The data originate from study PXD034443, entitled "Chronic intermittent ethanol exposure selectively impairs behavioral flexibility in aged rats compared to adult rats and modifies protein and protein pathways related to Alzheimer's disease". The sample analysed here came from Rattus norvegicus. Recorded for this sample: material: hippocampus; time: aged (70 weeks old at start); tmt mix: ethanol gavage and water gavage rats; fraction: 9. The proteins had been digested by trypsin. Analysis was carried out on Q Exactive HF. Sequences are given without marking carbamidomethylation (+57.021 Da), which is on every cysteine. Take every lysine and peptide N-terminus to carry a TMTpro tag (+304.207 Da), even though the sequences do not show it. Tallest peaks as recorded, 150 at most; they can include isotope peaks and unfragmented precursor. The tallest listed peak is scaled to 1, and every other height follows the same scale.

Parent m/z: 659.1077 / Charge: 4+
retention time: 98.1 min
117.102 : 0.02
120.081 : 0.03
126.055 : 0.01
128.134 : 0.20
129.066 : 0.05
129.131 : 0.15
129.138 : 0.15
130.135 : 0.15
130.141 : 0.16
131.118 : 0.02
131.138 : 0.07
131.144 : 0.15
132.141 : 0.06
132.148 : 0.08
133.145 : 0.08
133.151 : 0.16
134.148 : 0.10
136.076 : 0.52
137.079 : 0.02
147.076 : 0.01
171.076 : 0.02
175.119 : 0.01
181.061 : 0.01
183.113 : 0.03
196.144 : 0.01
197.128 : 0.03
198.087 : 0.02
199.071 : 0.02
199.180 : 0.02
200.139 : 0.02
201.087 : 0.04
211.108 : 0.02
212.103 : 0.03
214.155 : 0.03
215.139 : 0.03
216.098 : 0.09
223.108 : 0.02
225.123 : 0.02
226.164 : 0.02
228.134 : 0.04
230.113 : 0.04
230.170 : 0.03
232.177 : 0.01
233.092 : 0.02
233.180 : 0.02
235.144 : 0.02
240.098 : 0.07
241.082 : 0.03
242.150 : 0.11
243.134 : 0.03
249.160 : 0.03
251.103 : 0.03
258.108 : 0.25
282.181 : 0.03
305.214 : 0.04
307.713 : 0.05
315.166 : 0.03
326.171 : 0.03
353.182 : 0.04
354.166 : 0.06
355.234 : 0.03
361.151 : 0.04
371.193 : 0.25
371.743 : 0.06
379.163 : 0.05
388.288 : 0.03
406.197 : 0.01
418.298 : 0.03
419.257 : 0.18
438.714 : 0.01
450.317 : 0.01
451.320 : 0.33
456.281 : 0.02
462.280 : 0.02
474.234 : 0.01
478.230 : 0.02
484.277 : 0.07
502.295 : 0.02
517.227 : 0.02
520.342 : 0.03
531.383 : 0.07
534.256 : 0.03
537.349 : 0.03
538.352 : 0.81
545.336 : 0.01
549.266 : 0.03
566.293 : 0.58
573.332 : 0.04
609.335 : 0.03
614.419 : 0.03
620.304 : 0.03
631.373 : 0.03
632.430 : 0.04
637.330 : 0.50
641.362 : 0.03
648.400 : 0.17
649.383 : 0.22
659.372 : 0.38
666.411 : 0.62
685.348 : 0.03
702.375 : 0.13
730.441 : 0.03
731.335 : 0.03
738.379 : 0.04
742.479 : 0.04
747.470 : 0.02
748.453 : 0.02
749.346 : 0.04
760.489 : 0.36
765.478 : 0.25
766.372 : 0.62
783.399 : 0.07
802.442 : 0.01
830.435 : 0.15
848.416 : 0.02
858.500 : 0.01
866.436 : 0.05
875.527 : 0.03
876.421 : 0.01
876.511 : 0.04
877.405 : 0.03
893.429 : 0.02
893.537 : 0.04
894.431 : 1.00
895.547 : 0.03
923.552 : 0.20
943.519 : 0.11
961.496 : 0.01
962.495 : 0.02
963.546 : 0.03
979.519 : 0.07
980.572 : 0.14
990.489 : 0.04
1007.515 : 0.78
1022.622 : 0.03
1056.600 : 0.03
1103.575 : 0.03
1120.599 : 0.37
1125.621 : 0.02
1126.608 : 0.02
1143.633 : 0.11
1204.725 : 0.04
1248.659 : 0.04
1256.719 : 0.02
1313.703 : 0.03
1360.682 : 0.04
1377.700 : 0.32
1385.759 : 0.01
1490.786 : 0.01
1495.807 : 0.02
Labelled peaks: {"894.431": "b5", "538.352": "y2", "1007.515": "b6", "766.372": "b4", "666.411": "y3", "566.293": "b2", "136.076": "imm Y", "637.330": "b3", "1120.599": "b7", "451.320": "y1", "1377.700": "b9", "765.478": "y4", "258.108": "int. EQ", "371.193": "int. EQI", "649.383": "y3-NH3", "128.134": "reporter ion", "419.257": "b1", "648.400": "y3-H2O", "130.141": "reporter ion", "133.151": "reporter ion", "131.144": "reporter ion", "129.138": "reporter ion", "129.131": "reporter ion", "130.135": "reporter ion", "830.435": "b5-CH4SO", "980.572": "y6", "702.375": "b4-CH4SO", "943.519": "b6-CH4SO", "1143.633": "y7", "242.150": "int. QI", "134.148": "reporter ion", "216.098": "int. SQ", "133.145": "reporter ion", "132.148": "reporter ion", "240.098": "int. EQ-H2O", "131.138": "reporter ion", "979.519": "a6", "484.277": "int. EQII", "132.141": "reporter ion", "379.163": "int. YSQ", "866.436": "a5", "738.379": "a4", "305.214": "tag ion", "1248.659": "b8", "749.346": "b4-NH3", "990.489": "b6-NH3", "876.511": "y5-NH3", "230.113": "int. EQ-CO", "228.134": "int. QV", "353.182": "int. EQI-H2O", "201.087": "int. AE", "893.537": "y5", "1360.682": "b9-NH3", "573.332": "b3-CH4SO", "361.151": "int. YSQ-H2O", "251.103": "int. YS", "1313.703": "b9-CH4SO", "1103.575": "b7-NH3", "315.166": "int. SQV", "1056.600": "b7-CH4SO", "534.256": "int. QEIY", "214.155": "int. QI-CO", "355.234": "int. QII", "963.546": "y6-NH3", "609.335": "a3", "243.134": "int. EI", "875.527": "y5-H2O", "620.304": "b3-NH3", "520.342": "y2-H2O", "215.139": "int. EI-CO", "877.405": "b5-NH3", "549.266": "b2-NH3", "1126.608": "y7-NH3", "1495.807": "y10-H2O", "502.295": "b2-CH4SO", "1256.719": "y8", "478.230": "int. YSQV", "223.108": "int. YS-CO", "226.164": "y1²⁺", "137.079": "imm Y iso1", "225.123": "int. EI-H2O", "200.139": "int. QV-CO", "198.087": "int. SQ-H2O", "1125.621": "y7-H2O", "233.092": "int. YS-H2O", "748.453": "y4-NH3", "747.470": "y4-H2O", "1490.786": "b10", "1385.759": "y9", "876.421": "b5-H2O", "406.197": "int. EIY"}
Possible sequences: {"NM[+15.9949]AEQIIQEIYSQVQSK": "confident, 99%"}
Elemental formula: C102[13C]14H191N25[15N]4O37S
Calculated mass: 2632.4027 Da
Precursor mass error: -0.4 ppm
Explained intensity: 83%
Bond coverage: 16 of 16
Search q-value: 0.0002
Protein match: Transketolase (Tkt, P50137)
Location: 265-281
Species: Rattus norvegicus
Precursor neutral mass: 2632.402 Da